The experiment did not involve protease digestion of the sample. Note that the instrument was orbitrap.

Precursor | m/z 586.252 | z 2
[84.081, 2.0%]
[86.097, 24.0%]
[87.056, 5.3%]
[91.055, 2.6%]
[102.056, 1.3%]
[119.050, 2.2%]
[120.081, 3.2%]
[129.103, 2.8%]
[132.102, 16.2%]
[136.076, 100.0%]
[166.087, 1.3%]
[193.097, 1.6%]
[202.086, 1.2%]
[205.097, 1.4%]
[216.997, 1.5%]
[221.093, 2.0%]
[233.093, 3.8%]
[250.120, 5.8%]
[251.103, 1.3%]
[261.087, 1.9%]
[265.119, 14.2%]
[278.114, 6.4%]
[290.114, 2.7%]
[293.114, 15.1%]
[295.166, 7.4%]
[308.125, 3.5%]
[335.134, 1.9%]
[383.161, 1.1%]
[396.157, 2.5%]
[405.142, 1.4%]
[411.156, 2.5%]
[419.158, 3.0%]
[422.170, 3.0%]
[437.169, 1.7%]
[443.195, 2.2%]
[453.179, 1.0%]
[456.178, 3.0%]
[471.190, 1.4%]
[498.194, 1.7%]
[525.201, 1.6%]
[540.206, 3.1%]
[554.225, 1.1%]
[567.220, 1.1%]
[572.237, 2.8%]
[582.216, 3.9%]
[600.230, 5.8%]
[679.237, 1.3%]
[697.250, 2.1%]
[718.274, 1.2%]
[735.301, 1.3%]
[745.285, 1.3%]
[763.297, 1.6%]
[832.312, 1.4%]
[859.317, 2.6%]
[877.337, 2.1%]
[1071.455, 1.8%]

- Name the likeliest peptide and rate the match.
  YEYSGYNYL - 0.99

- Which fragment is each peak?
  m/z 136.076: imm. Y
m/z 86.097: imm. L/I
m/z 132.102: y_1
m/z 293.114: b_2
m/z 265.119: a_2
m/z 295.166: y_2
m/z 278.114: YN internal
m/z 600.230: b_5
m/z 250.120: YN-CO internal
m/z 87.056: imm. N
m/z 582.216: b_5-H2O
m/z 233.093: YS-H2O internal
m/z 308.125: YSG internal
m/z 456.178: b_3
m/z 422.170: SGYN internal
m/z 572.237: a_5
m/z 290.114: YSG-H2O internal
m/z 877.337: b_7
m/z 221.093: GY internal
m/z 335.134: GYN internal
m/z 437.169: EYSG internal
m/z 763.297: b_6
m/z 193.097: GY-CO internal
m/z 525.201: b_4-H2O
m/z 471.190: YSGY internal
m/z 735.301: a_6
m/z 745.285: b_6-H2O
m/z 102.056: imm. E
m/z 251.103: YS internal

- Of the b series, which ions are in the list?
  b2, b3, b5, b6 and b7.